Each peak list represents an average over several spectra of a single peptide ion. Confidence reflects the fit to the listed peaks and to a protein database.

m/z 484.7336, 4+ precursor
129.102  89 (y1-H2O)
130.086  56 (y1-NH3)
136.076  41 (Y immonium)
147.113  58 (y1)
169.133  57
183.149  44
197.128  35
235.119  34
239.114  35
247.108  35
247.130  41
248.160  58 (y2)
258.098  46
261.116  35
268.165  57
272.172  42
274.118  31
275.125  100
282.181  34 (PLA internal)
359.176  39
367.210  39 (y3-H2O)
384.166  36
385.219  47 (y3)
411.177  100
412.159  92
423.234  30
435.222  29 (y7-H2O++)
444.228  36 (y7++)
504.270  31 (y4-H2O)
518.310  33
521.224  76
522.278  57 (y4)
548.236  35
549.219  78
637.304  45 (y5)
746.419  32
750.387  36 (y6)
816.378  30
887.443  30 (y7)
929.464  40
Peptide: HYHH[Phospho]PLAIHLDHHTK
Estimated confidence: 98%
Mods: phosphorylation on H4 | Molecular formula: C85H123N28O23P

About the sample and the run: The sample was taken from Escherichia coli. Frag. method: HCD.